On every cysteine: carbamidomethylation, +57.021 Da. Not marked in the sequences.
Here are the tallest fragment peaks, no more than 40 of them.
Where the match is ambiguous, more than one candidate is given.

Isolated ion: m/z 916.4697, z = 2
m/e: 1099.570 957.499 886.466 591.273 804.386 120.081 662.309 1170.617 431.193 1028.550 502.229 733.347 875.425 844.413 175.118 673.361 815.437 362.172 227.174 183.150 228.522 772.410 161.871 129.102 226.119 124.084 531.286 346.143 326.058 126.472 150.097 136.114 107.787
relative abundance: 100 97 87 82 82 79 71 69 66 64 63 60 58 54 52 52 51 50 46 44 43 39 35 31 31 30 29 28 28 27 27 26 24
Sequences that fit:
1. (+27.99)-YGLSAAAAAAAAAAAAVEQR, probable
Molecular formula: C78H126N24O27 | Calculated mass: 1830.9224 Da | Mass error: +1.3 ppm | Share of listed intensity explained: 66% | Cleavages seen: 11 of 19 | Protein's organism: Homo sapiens | Measured neutral mass: 1830.925 Da | Order not fixed by the main ion series: Y1-L3, S4-A6, V17-Q19
Fragment ions: y1 175.118, b3 362.172, b4-H2O 431.193, b5-H2O 502.229, y4 531.286, b6 591.273, b7 662.309, y6 673.361, b8 733.347, b9 804.386, y8 815.437, b10 875.425, y9 886.466, y10 957.499, y11 1028.550, y12 1099.570, y13 1170.617

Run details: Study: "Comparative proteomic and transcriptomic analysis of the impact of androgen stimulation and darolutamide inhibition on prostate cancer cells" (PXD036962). The sample derives from Homo sapiens. For digestion, trypsin was used. MS2 spectra: HCD, acquired on Q Exactive Plus.